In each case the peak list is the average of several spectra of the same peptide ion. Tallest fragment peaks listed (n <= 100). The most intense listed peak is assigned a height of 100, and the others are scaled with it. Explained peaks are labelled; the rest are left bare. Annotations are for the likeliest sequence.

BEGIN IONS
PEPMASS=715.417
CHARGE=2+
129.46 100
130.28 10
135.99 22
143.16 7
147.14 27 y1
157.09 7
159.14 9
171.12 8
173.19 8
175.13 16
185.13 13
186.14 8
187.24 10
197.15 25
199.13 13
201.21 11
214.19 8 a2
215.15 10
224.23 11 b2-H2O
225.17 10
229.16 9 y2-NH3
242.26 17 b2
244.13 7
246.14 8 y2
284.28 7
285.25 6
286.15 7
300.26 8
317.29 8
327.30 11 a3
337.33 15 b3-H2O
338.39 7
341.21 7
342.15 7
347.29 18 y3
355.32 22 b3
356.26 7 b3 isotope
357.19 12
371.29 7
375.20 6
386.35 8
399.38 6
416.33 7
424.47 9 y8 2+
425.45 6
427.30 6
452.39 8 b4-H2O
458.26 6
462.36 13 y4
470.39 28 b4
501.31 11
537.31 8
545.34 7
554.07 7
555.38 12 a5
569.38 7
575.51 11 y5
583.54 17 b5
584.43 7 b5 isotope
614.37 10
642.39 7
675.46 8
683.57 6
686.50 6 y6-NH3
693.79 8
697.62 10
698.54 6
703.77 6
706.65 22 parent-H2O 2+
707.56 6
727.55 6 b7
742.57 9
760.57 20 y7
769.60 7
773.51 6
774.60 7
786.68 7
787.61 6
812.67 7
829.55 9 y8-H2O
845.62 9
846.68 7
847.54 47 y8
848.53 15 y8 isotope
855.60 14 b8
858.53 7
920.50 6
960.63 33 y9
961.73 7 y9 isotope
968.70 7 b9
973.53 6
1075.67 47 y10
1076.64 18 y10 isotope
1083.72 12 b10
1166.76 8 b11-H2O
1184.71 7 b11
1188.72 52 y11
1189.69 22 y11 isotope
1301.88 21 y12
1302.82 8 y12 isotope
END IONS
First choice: KLIDISGQLDTVK
P(correct): 99%
Modifications: none; Order not fixed by the main ion series: none

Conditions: This one is from Zea mays. Fragmented using HCD. MS2 resolution: low (0.5 m/z tolerance).